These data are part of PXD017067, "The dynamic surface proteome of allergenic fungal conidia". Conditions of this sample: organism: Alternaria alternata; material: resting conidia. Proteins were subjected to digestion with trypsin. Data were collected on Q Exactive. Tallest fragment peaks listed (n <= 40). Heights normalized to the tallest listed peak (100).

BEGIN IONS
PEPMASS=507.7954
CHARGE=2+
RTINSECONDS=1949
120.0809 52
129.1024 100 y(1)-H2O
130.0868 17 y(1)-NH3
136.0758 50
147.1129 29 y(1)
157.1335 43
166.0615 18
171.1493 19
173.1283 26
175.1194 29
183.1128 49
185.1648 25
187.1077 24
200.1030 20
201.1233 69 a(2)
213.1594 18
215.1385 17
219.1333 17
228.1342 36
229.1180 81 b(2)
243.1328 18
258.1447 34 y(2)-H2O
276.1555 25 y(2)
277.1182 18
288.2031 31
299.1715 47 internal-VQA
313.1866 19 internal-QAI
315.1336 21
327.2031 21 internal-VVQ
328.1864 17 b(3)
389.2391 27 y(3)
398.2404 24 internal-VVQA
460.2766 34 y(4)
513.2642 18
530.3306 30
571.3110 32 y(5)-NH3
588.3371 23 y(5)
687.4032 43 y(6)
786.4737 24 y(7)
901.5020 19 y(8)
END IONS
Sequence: LDVVQAIEK
Conf.: very strong, 99%
Modifications: none
Chemical formula: C45H79N11O15
Monoisotopic mass: 1013.5757 Da
Precursor mass error: +0.5 ppm
Matched intensity: 54%
Precursor neutral mass: 1013.576 Da
Peptide ends: one end was not made by the enzyme
Order not fixed by the main ion series: none